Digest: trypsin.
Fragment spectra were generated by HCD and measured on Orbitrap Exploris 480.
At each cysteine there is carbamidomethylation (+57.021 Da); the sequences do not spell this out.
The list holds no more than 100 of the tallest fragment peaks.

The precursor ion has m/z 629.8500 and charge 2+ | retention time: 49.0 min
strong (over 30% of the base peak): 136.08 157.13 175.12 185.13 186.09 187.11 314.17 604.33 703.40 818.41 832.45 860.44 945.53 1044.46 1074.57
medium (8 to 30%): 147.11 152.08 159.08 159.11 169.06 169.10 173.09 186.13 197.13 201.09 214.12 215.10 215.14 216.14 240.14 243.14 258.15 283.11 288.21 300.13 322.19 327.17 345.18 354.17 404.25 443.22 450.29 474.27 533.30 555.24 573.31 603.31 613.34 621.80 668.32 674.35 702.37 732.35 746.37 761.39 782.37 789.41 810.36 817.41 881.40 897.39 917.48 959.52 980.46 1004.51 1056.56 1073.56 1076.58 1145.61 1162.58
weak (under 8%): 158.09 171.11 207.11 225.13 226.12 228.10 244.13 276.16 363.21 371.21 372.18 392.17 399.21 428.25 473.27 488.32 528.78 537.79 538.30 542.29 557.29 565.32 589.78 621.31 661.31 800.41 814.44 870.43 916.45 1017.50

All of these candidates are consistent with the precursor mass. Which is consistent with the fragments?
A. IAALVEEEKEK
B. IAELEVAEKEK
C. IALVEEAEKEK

Answer: B

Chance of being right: 99%
Fragment matches: y1 +K at 147.11, y2 +E at 276.16, y3 +K at 404.25, y4 +E at 533.30, y5 +A at 604.33, y6 +V at 703.40, y7 +E at 832.45, y8 +L at 945.53, y8(2+) at 473.27, y9 +E at 1074.57, y9(2+) at 537.79, y10 +A at 1145.61, y10(2+) at 573.31, b2 +IA at 185.13, b3 +E at 314.17, y2-H2O at 258.15, y7-H2O at 814.44, y9-H2O at 1056.56, y9-H2O(2+) at 528.78, a2 at 157.13, internal ELE at 372.18, internal AELE at 443.22